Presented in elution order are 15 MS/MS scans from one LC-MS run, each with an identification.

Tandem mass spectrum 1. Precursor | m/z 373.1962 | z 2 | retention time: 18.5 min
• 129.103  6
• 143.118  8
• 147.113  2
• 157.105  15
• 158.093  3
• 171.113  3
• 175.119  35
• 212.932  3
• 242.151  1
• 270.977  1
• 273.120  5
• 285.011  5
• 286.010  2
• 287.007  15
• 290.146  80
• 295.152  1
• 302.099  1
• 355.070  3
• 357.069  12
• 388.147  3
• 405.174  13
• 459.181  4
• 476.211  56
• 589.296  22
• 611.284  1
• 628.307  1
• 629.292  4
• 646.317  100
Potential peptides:
1. VGIADDR	confident, 99%
Modifications: none
Cleavages seen: 6 of 6
Measured neutral mass: 744.378 Da
Residues whose order the peaks leave open: none
Annotation:
- 646.317: y6
- 290.146: y2
- 476.211: y4
- 175.119: y1
- 589.296: y5
- 405.174: y3
- 143.118: internal GI-CO
- 129.103: a2
- 273.120: y2-NH3
- 459.181: y4-NH3
- 629.292: y6-NH3
- 388.147: y3-NH3
- 158.093: y1-NH3
- 171.113: internal GI
- 295.152: y5++
- 302.099: internal ADD
- 628.307: y6-H2O
- 242.151: internal GIA

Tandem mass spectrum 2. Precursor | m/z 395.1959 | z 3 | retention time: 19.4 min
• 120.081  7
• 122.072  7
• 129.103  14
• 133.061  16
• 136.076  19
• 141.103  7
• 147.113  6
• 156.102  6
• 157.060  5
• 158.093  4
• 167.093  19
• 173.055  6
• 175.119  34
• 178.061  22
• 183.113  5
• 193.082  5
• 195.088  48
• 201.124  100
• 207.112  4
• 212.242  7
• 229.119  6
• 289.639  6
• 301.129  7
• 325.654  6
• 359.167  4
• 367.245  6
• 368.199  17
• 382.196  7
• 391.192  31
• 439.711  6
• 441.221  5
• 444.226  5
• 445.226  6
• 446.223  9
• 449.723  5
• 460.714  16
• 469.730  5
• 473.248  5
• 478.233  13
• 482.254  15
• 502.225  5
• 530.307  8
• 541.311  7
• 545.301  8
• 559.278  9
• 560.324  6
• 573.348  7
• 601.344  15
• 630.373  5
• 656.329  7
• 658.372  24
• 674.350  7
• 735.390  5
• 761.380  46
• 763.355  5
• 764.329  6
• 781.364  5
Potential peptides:
1. DLGHSDRPISS	confident, 99%
Modifications: none
Cleavages seen: 7 of 10
Measured neutral mass: 1182.566 Da
Residues whose order the peaks leave open: D1-L2, D6-R7
Annotation:
- 201.124: a2
- 761.380: y7
- 478.233: y9++
- 541.311: y5-H2O
- 674.350: y6
- 229.119: b2
- 367.245: internal RPI
- 439.711: b8++
- 764.329: b7-NH3
- 763.355: b7-H2O
- 449.723: y8++
- 193.082: y2
- 781.364: b7
- 359.167: internal SDR

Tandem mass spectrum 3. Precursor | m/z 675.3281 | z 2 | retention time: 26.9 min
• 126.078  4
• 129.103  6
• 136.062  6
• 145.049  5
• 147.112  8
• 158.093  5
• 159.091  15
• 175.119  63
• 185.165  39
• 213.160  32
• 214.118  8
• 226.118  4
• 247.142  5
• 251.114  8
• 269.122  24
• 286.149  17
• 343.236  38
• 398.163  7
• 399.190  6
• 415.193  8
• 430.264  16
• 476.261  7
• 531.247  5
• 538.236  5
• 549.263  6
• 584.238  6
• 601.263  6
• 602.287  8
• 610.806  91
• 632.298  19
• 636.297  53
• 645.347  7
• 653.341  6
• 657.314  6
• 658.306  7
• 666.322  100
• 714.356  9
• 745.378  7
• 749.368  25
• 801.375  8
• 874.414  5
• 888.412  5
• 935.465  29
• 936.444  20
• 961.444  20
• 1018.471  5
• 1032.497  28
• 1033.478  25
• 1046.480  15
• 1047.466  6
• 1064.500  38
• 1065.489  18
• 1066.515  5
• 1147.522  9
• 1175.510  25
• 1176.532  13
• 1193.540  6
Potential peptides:
1. EREWISSTGER	confident, 99%
Modifications: none
Cleavages seen: 9 of 10
Measured neutral mass: 1348.642 Da
Residues whose order the peaks leave open: T8-G9
Annotation:
- 666.322: precursor-H2O++
- 610.806: y10++
- 175.119: y1
- 636.297: y6
- 1064.500: y9
- 935.465: y8
- 1175.510: b10
- 749.368: y7
- 269.122: b2-NH3
- 286.149: b2
- 1046.480: b9
- 159.091: imm(W)
- 714.356: b5
- 415.193: b3
- 801.375: b6
- 602.287: y10-NH3++
- 398.163: b3-NH3
- 601.263: b4
- 1047.466: y9-NH3
- 549.263: y5
- 584.238: b4-NH3
- 888.412: b7
- 158.093: y1-NH3
- 531.247: y5-H2O

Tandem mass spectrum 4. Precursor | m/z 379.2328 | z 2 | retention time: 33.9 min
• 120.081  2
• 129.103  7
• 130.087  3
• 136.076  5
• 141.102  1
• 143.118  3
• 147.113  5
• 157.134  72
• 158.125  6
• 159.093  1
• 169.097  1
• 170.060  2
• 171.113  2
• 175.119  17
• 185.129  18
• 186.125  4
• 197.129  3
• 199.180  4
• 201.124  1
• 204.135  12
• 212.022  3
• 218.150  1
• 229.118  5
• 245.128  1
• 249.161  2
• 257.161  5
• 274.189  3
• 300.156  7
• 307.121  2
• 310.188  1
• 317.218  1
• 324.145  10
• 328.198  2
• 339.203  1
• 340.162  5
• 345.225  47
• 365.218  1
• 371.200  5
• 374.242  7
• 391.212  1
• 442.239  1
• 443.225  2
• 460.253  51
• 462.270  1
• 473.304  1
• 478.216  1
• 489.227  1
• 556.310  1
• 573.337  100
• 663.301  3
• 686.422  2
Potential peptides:
1. AIIDAVR	confident, 99%
Modifications: none
Cleavages seen: 6 of 6
Measured neutral mass: 756.451 Da
Residues whose order the peaks leave open: none
Annotation:
- 573.337: y5
- 157.134: a2
- 460.253: y4
- 345.225: y3
- 185.129: b2
- 175.119: y1
- 300.156: internal IDA
- 257.161: y2-NH3
- 229.118: internal ID
- 143.118: internal AV-CO
- 274.189: y2
- 328.198: y3-NH3
- 443.225: y4-NH3
- 171.113: internal AV
- 686.422: y6
- 201.124: internal ID-CO
- 442.239: y4-H2O
- 556.310: y5-NH3

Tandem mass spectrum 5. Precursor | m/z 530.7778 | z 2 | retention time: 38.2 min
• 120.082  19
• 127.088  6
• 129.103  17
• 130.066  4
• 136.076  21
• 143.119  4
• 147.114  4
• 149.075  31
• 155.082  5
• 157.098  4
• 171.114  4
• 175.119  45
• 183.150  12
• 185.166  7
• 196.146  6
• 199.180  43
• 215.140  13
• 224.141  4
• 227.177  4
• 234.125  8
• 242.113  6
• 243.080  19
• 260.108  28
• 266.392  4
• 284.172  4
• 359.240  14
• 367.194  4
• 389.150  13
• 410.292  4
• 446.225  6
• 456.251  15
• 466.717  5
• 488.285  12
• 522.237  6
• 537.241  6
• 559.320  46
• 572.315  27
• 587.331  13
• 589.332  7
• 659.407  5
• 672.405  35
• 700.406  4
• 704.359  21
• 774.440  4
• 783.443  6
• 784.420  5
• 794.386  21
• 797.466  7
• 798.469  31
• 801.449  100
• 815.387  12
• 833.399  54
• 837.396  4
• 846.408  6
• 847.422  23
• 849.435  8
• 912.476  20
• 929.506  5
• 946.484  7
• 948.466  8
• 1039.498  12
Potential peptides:
1. MQEIAEAIR	confident, 99%
Modifications: none
Cleavages seen: 7 of 8
Measured neutral mass: 1059.541 Da
Residues whose order the peaks leave open: A7-I8
Annotation:
- 801.449: y7
- 559.320: y5
- 175.119: y1
- 672.405: y6
- 260.108: b2
- 912.476: y8-NH3
- 243.080: b2-NH3
- 456.251: y8-H2O++
- 359.240: y3
- 389.150: b3
- 488.285: y4
- 783.443: y7-H2O
- 784.420: y7-NH3
- 929.506: y8

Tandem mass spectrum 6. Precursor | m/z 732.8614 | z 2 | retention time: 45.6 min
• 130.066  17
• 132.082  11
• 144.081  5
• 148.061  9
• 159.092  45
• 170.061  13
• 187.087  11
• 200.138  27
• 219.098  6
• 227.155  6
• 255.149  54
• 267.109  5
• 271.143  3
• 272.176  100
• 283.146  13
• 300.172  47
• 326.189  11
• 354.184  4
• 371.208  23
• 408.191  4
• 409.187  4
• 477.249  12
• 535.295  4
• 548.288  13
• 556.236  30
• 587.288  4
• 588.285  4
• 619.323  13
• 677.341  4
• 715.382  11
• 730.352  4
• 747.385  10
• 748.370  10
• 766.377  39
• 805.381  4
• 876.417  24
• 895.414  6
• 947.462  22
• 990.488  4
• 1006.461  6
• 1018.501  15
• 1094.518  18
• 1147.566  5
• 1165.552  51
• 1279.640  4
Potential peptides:
1. WLAAQEPLHEAAE	confident, 99%
Modifications: none
Cleavages seen: 7 of 12
Measured neutral mass: 1463.708 Da
Residues whose order the peaks leave open: W1-L2, A4-Q5, P7-L8, H9-A11
Annotation:
- 272.176: a2
- 1165.552: y11
- 300.172: b2
- 159.092: imm(W)
- 766.377: y7
- 556.236: y5
- 371.208: b3
- 1094.518: y10
- 619.323: internal PLHEAA
- 477.249: internal EPLH
- 748.370: y7-H2O
- 148.061: y1
- 895.414: y8
- 1006.461: y9-NH3
- 219.098: y2
- 267.109: internal HE
- 271.143: internal AAQ

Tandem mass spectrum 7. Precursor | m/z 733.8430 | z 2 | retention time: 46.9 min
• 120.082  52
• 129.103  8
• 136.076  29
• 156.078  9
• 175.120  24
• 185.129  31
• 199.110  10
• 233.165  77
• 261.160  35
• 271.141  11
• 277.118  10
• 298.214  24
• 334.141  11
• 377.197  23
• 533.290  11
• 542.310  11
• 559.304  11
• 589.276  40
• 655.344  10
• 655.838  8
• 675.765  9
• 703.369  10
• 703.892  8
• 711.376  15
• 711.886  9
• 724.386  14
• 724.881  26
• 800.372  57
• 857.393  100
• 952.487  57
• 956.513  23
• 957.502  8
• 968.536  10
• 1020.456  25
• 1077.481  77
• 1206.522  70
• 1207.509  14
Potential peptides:
1. IFEGYGPNPDAMR	confident, 99%
Modifications: none
Cleavages seen: 8 of 12
Measured neutral mass: 1465.671 Da
Residues whose order the peaks leave open: I1-F2, P7-N8, P9-D10, A11-M12
Annotation:
- 857.393: y8
- 233.165: a2
- 1077.481: y10
- 1206.522: y11
- 800.372: y7
- 120.082: imm(F)
- 589.276: y5
- 261.160: b2
- 136.076: imm(Y)
- 1020.456: y9
- 175.120: y1
- 377.197: y3
- 334.141: internal FEG
- 277.118: internal FE

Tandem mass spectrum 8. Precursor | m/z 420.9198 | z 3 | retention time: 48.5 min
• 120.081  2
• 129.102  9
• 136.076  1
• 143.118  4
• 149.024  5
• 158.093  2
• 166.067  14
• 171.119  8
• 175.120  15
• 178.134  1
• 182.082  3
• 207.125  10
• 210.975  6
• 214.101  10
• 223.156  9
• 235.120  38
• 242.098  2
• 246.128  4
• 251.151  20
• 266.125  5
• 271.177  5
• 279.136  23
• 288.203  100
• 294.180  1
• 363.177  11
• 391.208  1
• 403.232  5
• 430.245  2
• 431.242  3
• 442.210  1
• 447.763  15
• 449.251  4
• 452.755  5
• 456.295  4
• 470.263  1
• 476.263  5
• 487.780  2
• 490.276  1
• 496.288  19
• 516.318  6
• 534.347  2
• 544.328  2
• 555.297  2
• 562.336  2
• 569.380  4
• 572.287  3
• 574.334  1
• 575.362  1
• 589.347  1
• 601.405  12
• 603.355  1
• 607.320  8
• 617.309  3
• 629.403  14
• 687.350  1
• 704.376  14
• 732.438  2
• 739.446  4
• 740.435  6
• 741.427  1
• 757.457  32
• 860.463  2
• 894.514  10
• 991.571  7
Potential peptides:
1. LGVPHQIIDIR	confident, 99%
Modifications: none
Cleavages seen: 9 of 10
Measured neutral mass: 1259.738 Da
Residues whose order the peaks leave open: G2-V3
Annotation:
- 288.203: y2
- 235.120: internal PH
- 757.457: y6
- 496.288: y8++
- 447.763: y7++
- 175.120: y1
- 704.376: internal PHQIID
- 629.403: y5
- 363.177: internal PHQ
- 894.514: y7
- 207.125: internal PH-CO
- 991.571: y8
- 740.435: y6-NH3
- 516.318: y4
- 476.263: internal PHQI
- 266.125: internal HQ
- 403.232: y3
- 271.177: y2-NH3
- 143.118: a2
- 739.446: y6-H2O
- 487.780: y8-NH3++
- 158.093: y1-NH3
- 589.347: internal PHQII
- 470.263: internal QIID
- 574.334: y10++
- 391.208: internal GVPH

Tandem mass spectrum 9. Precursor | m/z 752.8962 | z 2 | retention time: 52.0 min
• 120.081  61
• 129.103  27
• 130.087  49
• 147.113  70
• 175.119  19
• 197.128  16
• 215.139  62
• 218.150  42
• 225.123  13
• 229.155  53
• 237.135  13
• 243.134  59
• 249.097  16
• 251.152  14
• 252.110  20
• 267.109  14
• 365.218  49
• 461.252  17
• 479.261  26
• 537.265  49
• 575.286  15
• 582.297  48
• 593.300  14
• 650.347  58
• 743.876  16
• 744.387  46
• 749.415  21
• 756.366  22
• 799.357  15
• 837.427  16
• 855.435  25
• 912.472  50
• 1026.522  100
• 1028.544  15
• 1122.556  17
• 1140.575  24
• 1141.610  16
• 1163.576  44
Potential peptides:
1. ELVHNYVLGDFAK	confident, 99%
Modifications: none
Cleavages seen: 10 of 12
Measured neutral mass: 1503.778 Da
Residues whose order the peaks leave open: E1-L2, G9-D10
Annotation:
- 1026.522: y9
- 147.113: y1
- 215.139: a2
- 120.081: imm(F)
- 243.134: b2
- 650.347: y6
- 912.472: y8
- 130.087: y1-NH3
- 365.218: y3
- 537.265: y5
- 582.297: y10++
- 744.387: precursor-NH3++
- 1163.576: y10
- 218.150: y2
- 129.103: y1-H2O
- 479.261: b4
- 855.435: b7
- 1140.575: b10
- 756.366: b6
- 749.415: y7
- 252.110: internal HN
- 461.252: b4-H2O
- 1122.556: b10-H2O
- 837.427: b7-H2O
- 743.876: precursor-H2O++
- 575.286: b5-H2O
- 593.300: b5
- 225.123: b2-H2O
- 237.135: internal VH

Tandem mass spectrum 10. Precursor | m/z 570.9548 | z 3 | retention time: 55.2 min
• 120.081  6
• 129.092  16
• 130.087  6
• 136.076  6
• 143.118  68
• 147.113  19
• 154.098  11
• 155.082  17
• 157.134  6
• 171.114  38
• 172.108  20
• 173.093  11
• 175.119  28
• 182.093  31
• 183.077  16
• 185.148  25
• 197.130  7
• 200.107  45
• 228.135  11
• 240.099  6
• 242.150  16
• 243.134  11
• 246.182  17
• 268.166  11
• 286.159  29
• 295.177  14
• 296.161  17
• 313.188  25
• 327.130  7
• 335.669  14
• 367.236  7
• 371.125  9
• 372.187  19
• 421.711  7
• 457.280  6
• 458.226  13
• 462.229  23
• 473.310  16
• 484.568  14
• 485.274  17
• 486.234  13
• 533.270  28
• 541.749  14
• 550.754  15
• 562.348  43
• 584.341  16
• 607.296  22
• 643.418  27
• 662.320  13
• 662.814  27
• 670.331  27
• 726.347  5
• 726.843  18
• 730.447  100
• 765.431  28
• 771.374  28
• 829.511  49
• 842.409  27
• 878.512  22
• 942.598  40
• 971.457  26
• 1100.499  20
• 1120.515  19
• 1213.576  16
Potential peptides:
1. GLAQQLEEATHAATDR	confident, 99%
Modifications: none
Cleavages seen: 11 of 15
Measured neutral mass: 1709.843 Da
Residues whose order the peaks leave open: G1-L2, A13-D15
Annotation:
- 143.118: a2
- 171.114: b2
- 533.270: y5
- 175.119: y1
- 771.374: y7
- 662.814: y12-NH3++
- 670.331: y6
- 842.409: y8
- 971.457: y9
- 313.188: internal LAQ
- 462.229: y4
- 607.296: y11++
- 1100.499: y10
- 726.843: y13-NH3++
- 242.150: b3
- 1213.576: y11
- 550.754: y10++
- 541.749: y10-H2O++
- 335.669: y6++
- 662.320: y12-H2O++
- 486.234: y9++
- 421.711: y8++
- 726.347: y13-H2O++

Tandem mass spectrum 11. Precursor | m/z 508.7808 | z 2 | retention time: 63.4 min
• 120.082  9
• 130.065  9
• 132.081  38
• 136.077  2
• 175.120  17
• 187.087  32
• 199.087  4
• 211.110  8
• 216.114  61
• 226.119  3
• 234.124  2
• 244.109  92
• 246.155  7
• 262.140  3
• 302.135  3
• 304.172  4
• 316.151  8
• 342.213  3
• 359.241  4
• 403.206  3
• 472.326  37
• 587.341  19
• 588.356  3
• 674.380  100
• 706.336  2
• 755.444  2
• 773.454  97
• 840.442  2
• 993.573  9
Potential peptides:
1. GWVSDLLAR	confident, 99%
Modifications: none
Cleavages seen: 7 of 8
Measured neutral mass: 1015.547 Da
Residues whose order the peaks leave open: G1-W2
Annotation:
- 674.380: y6
- 773.454: y7
- 244.109: b2
- 216.114: a2
- 472.326: y4
- 587.341: y5
- 175.120: y1
- 316.151: internal SDL
- 246.155: y2
- 359.241: y3
- 342.213: y3-NH3
- 302.135: internal VSD
- 755.444: y7-H2O

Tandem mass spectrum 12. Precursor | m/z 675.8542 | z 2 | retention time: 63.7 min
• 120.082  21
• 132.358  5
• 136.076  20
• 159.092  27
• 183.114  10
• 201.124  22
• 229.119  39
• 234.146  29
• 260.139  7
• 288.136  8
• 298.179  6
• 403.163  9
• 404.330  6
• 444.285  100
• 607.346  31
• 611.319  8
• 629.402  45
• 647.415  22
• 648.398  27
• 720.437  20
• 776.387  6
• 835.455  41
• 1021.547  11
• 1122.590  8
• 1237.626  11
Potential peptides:
1. LDTWDLYPLSK	confident, 99%
Modifications: none
Cleavages seen: 8 of 10
Measured neutral mass: 1349.694 Da
Residues whose order the peaks leave open: P8-L9, S10-K11
Annotation:
- 444.285: y4
- 835.455: y7
- 229.119: b2
- 607.346: y5
- 234.146: y2
- 159.092: imm(W)
- 201.124: a2
- 136.076: imm(Y)
- 720.437: y6
- 1021.547: y8
- 1237.626: y10
- 403.163: internal DTW
- 288.136: internal TW
- 1122.590: y9
- 260.139: internal TW-CO
- 298.179: internal PLS

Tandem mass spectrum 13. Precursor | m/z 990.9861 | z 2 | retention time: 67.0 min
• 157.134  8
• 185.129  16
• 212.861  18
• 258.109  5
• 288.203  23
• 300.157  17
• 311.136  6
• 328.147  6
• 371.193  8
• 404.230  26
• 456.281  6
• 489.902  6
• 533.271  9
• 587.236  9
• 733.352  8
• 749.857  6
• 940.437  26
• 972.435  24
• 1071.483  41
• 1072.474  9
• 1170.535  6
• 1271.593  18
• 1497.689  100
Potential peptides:
1. AILGEPETVMSFTSDDLR	probable, 90%
Modifications: none
Cleavages seen: 7 of 17
Measured neutral mass: 1979.958 Da
Residues whose order the peaks leave open: A1-I2, L3-E5, P6-E7, S11-D16, L17-R18
Annotation:
- 1497.689: y13
- 1071.483: y9
- 940.437: y8
- 288.203: y2
- 1271.593: y11
- 300.157: internal LGE
- 185.129: b2
- 157.134: a2
- 1170.535: y10
- 328.147: internal PET

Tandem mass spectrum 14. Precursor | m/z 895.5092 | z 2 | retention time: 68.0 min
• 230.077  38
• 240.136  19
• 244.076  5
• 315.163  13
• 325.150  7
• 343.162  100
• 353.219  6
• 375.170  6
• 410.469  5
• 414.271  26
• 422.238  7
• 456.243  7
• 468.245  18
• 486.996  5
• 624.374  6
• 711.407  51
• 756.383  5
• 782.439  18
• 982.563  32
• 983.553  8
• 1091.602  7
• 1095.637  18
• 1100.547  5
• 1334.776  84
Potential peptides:
1. NDLLPAAISLAPQIEPK	probable, 90%
Modifications: none
Cleavages seen: 7 of 16
Measured neutral mass: 1789.004 Da
Residues whose order the peaks leave open: N1-D2, P5-A7, S9-L10, P12-K17
Annotation:
- 343.162: b3
- 1334.776: y13
- 711.407: y6
- 230.077: b2
- 982.563: y9
- 240.136: internal PAA
- 468.245: internal PQIE
- 1095.637: y10
- 782.439: y7
- 315.163: a3
- 456.243: b4
- 325.150: b3-H2O
- 353.219: internal LPAA

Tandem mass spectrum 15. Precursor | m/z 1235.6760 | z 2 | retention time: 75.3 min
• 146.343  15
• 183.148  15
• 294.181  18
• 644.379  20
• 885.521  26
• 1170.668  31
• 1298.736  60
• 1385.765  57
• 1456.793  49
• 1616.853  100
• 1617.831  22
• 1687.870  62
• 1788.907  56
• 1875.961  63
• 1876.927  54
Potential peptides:
1. GLPITLSTAC(+57.02)ASGATAIQLGVEAIR	probable, 90%
Modifications: carbamidomethylation on C10
Cleavages seen: 10 of 24
Measured neutral mass: 2469.337 Da
Residues whose order the peaks leave open: G1-L6, G13-A14, T15-I17, Q18-L19, G20-R25
Annotation:
- 1616.853: y16
- 1875.961: y19
- 1687.870: y17
- 1298.736: y13
- 1385.765: y14
- 1788.907: y18
- 1456.793: y15
- 1170.668: y11
- 885.521: y8
- 644.379: y6

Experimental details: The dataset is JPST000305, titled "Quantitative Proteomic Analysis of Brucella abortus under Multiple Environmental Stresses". The biological source of the sample is Brucella abortus. Experimental condition: strain: 104-M; material: cells. Proteolytic enzyme: trypsin. Mass spectrometer: Q Exactive.